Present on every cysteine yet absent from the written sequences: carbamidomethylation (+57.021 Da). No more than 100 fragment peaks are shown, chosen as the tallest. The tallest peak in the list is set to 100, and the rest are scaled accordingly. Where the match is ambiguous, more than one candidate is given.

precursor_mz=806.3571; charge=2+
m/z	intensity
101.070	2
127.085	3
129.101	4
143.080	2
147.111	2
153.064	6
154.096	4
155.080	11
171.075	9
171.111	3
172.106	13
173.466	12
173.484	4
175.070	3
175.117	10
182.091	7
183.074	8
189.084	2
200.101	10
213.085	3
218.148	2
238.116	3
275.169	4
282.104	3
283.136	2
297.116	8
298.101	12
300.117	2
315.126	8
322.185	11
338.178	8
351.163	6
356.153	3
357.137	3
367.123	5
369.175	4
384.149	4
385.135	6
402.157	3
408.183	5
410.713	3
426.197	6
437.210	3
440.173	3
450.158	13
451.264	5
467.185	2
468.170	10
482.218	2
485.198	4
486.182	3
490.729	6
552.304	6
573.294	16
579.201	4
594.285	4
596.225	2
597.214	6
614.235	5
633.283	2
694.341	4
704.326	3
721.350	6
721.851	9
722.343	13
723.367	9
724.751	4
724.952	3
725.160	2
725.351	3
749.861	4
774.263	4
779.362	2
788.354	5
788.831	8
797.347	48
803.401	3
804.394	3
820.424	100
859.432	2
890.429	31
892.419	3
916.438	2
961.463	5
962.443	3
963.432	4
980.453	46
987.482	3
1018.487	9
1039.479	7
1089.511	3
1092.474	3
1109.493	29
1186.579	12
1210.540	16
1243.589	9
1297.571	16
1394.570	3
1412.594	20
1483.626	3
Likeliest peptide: QADSTECPGNTLYR
Est. probability: 99%
Other candidates: -
Calculated monoisotopic mass: 1610.6995 Da
Precursor error: +0.1 ppm
Peak identities:
m/z 175.117: y1
m/z 338.178: y2
m/z 451.264: y3
m/z 552.304: y4
m/z 723.367: y6
m/z 820.424: y7
m/z 410.713: y7++
m/z 980.453: y8
m/z 490.729: y8++
m/z 1109.493: y9
m/z 1210.540: y10
m/z 1297.571: y11
m/z 1412.594: y12
m/z 1483.626: y13
m/z 200.101: b2
m/z 315.126: b3
m/z 402.157: b4
m/z 803.401: y7-NH3
m/z 962.443: y8-H2O
m/z 963.432: y8-NH3
m/z 482.218: y8-NH3++
m/z 1092.474: y9-NH3
m/z 182.091: b2-H2O
m/z 183.074: b2-NH3
m/z 297.116: b3-H2O
m/z 298.101: b3-NH3
m/z 384.149: b4-H2O
m/z 385.135: b4-NH3
m/z 485.198: b5-H2O
m/z 486.182: b5-NH3
m/z 614.235: b6-H2O
m/z 774.263: b7-H2O
m/z 101.070: a1
m/z 172.106: a2
m/z 797.347: p-H2O++
m/z 127.085: PG-CO internal
m/z 155.080: PG internal
m/z 171.075: ST-H2O internal
m/z 189.084: ST internal

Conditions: Origin (species): Labeo rohita. Sample details: material: intestine tissue; treatment: vehicle (PBS injection); time: 48 hours post infection. For digestion, trypsin was used. Which instrument and fragmentation? Orbitrap Fusion and HCD.